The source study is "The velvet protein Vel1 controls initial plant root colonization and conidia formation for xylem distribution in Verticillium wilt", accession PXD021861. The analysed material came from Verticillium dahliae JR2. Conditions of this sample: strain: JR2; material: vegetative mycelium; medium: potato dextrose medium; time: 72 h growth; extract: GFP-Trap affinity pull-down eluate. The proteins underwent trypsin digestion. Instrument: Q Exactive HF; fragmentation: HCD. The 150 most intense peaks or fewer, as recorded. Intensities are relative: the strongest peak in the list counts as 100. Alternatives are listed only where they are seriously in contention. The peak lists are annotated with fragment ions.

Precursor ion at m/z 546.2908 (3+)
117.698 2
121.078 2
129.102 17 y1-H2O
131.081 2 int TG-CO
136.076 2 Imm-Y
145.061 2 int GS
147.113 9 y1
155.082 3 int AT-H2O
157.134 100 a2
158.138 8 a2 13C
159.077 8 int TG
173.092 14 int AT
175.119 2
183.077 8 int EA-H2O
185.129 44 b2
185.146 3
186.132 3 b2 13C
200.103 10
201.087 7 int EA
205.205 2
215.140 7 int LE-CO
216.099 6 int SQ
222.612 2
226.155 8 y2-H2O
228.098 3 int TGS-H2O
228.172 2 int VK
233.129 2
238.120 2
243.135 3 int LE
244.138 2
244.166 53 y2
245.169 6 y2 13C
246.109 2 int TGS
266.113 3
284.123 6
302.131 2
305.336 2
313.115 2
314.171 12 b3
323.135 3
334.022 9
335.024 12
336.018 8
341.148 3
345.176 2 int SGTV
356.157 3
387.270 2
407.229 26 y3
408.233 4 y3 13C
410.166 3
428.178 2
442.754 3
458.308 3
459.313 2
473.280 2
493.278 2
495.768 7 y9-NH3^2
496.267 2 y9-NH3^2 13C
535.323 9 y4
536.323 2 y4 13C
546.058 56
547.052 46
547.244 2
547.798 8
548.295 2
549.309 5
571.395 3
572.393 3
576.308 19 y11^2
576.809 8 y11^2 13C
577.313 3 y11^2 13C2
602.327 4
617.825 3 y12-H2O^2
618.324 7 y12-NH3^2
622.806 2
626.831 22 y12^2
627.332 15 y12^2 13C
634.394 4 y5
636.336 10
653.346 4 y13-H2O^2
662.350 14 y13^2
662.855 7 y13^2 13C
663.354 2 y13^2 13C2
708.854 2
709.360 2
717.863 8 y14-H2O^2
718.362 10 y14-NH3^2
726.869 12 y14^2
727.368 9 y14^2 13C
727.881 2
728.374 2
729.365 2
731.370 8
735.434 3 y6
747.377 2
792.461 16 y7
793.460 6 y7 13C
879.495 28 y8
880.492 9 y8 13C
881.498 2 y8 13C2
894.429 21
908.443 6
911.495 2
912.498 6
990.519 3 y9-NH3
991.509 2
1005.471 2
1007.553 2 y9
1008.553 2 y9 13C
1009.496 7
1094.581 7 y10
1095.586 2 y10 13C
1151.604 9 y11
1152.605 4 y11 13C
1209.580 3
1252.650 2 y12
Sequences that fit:
1. ALEATGSQSGTVKYPK	near certain
Mods: none
Chemical formula: C71H117N19O25
Precursor mass error: +2.3 ppm
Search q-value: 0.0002
Source protein: Peptidyl-prolyl cis-trans isomerase (BJF96_g9547, A0A2J8BQY5)
Measured neutral mass: 1635.851 Da